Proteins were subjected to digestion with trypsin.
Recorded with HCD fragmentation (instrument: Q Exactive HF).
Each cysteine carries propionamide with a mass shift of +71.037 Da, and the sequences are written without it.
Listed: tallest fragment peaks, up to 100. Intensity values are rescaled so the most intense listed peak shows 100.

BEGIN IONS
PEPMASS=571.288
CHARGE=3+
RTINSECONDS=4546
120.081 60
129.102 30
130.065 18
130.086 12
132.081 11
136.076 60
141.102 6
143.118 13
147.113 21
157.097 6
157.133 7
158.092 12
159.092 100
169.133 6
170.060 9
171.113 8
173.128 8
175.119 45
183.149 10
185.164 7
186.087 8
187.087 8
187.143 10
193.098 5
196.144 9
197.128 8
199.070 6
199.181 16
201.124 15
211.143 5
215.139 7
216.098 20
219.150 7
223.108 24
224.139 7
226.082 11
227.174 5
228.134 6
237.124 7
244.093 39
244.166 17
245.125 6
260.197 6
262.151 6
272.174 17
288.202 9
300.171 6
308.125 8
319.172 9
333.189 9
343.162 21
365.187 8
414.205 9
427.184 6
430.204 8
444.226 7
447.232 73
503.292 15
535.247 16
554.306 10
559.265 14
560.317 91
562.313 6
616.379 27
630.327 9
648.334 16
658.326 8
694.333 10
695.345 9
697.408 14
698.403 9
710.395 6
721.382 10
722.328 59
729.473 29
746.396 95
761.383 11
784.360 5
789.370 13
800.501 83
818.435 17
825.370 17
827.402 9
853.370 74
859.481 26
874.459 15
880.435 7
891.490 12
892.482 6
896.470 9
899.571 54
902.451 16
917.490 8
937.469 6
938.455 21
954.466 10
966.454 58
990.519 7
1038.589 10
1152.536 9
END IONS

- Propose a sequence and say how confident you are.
  RPM[Oxidation]SAYMLWLNASR
Certainty: confident

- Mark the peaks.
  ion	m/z
Y immonium	136.076
y1-NH3	158.092
W immonium	159.092
y1	175.119
int(NA)	186.087
int(LN)	228.134
y2-NH3	245.125
y2	262.151
int(LW-CO)	272.174
int(LW)	300.171
y3	333.189
y6-NH3^2	365.187
b7^2	427.184
y4-NH3	430.204
y4	447.232
b5	559.265
y5	560.317
b6-CH4SO	658.326
a6	694.333
b6	722.328
y6	746.396
b7-CH4SO	789.370
a7	825.370
b7	853.370
y7	859.481
b8-CH4SO	902.451
a8	938.455
b8	966.454
y8	990.519
b9	1152.536